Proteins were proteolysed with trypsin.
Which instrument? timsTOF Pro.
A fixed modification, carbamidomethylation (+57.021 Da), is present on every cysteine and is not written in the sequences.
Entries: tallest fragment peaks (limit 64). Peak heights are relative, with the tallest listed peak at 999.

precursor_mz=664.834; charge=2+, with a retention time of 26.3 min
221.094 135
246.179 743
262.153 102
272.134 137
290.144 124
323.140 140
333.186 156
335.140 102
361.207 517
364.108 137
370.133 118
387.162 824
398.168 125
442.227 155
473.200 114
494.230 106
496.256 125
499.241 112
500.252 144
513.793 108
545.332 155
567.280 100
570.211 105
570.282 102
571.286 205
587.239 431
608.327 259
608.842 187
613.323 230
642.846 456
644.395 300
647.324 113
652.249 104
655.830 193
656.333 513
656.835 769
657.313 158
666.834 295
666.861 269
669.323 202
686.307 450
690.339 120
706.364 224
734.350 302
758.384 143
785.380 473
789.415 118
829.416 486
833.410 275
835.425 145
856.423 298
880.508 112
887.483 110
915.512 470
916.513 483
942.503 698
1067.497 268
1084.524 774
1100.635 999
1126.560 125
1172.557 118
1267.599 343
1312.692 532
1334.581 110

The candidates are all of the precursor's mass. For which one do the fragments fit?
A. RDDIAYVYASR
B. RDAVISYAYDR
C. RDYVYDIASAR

It's A: RDDIAYVYASR. Series b and y, matched ions: 14 for A, 3 for B and 3 for C.

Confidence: 99%
Labelled peaks:
| m/z | ion |
|---|---|
| 262.153 | y2 |
| 272.134 | b2 |
| 333.186 | y3 |
| 370.133 | b3-NH3 |
| 387.162 | b3 |
| 496.256 | y4 |
| 500.252 | b4 |
| 571.286 | b5 |
| 655.830 | precursor-H2O++ |
| 734.350 | b6 |
| 758.384 | y6 |
| 829.416 | y7 |
| 833.410 | b7 |
| 942.503 | y8 |
| 1067.497 | b9 |
| 1172.557 | y10 |